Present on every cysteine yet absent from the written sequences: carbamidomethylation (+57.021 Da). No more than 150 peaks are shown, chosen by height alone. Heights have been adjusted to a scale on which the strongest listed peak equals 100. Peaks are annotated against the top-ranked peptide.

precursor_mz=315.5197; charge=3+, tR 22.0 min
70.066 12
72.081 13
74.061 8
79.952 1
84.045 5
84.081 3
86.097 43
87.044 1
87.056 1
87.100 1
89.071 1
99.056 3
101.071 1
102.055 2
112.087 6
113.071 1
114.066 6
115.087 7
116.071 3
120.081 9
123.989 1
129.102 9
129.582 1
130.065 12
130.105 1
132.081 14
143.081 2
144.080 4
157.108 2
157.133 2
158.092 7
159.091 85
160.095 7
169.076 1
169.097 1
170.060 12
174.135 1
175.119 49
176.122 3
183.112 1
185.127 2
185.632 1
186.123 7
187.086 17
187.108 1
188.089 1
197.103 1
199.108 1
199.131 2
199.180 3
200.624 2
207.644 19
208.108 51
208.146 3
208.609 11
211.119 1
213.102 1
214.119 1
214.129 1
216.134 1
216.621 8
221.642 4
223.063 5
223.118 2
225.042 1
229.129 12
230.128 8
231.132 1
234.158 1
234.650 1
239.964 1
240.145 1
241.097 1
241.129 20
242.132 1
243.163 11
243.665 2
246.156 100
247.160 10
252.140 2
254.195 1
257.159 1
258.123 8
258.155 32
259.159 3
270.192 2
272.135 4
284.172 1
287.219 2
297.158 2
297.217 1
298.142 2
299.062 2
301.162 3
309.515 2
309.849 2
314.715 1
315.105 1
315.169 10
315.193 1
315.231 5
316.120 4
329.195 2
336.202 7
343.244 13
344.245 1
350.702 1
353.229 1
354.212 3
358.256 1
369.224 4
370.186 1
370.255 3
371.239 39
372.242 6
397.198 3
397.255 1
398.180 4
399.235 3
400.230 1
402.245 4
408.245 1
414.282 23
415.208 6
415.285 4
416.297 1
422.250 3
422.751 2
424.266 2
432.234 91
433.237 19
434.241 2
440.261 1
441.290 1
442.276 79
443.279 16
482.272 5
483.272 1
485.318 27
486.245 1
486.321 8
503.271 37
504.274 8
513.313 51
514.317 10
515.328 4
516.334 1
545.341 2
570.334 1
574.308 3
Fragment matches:
y1 +R	175.119
y2 +A	246.156
y3 +W	432.234
y3^2	216.621
y4 +A	503.271
y4^2	252.140
y5 +A	574.308
y7^2 +RL	422.250
b2 +TR	258.155
b2^2	129.582
b3 +L	371.239
b3^2	186.123
b4 +A	442.276
b4^2	221.642
b5 +A	513.313
b5^2	257.159
y1-H2O	157.108
y1-NH3	158.092
y2-NH3	229.129
y3-NH3	415.208
y3-NH3^2	208.108
y4-NH3	486.245
b2-H2O	240.145
b2-NH3	241.129
b3-H2O	353.229
b3-NH3	354.212
b4-H2O	424.266
a1	74.061
a3	343.244
a4	414.282
a5	485.318
precursor-H2O^3	309.515
int. AA-CO	115.087
int. AA	143.081
int. LA-CO	157.133
int. LA	185.127
int. AW-CO	230.128
int. AW	258.123
int. RL	270.192
imm(L/I)	86.097
imm(R-NH3)	112.087
imm(W)	159.091
imm(L/I)+i	87.100
imm(W)+i	160.095
y1+i	176.122
y3-NH3^2+i	208.609
int. AW-CO+i	231.132
b2-NH3+i	242.132
y2+i	247.160
b2+i	259.159
a3+i	344.245
b3+i	372.242
a4+i	415.285
y7^2+i	422.751
y3+i	433.237
y3+2i	434.241
b4+i	443.279
a5+i	486.321
y4+i	504.274
b5+i	514.317
Proposed sequence: TRLAAWAR
Confidence: confident, 99%
Mods: none
Formula: C42H69N15O10
Theoretical neutral mass: 943.5352 Da
Precursor error: +2.2 ppm
Intensity explained: 77%
Residues the ladder does not order: none

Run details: Biological source: Homo sapiens. The sample: strain: HEK293T; material: cells. The proteins underwent trypsin digestion. The data were collected using HCD fragmentation.